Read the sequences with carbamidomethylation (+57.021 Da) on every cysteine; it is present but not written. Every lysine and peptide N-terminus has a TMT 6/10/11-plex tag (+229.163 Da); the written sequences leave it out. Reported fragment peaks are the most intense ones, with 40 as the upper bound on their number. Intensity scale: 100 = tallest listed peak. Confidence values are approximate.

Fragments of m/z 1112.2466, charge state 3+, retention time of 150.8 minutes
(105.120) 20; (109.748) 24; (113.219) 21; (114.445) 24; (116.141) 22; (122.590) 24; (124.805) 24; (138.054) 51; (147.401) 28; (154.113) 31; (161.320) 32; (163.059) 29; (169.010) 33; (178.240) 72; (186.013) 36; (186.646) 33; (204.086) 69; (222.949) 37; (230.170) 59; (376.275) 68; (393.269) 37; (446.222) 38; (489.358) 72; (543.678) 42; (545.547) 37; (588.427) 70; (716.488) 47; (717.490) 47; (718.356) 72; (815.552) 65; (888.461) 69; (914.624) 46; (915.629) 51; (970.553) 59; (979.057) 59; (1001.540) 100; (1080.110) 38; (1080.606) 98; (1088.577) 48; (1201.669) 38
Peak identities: 376.275 = y1, 489.358 = y2, 588.427 = y3, 716.488 = y4, 815.552 = y5, 914.624 = y6, 718.356 = b5, 888.461 = b7, 1001.540 = b8, 1088.577 = b9, 1201.669 = b10, 230.170 = cleaved tag, 915.629 = y6 isotope
Matches: {"GQDSTLGLSLNESMPAECDSVVVQVLK": "90%"}
Monoisotopic mass: 3333.7202 Da
Mass error: -0.7 ppm
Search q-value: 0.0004
Source protein: fatty acid amide hydrolase (FAAH, A0ABI8A8D0)
Precursor neutral mass: 3333.718 Da
Order not shown by the fragments: G1-T5, L6-G7, N11-V21

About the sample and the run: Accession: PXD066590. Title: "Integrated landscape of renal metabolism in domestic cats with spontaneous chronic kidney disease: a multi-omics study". Organism(s): Felis catus. Conditions of this sample: material: kidney cortex. Proteolytic enzyme: trypsin. Recorded on Orbitrap Fusion Lumos.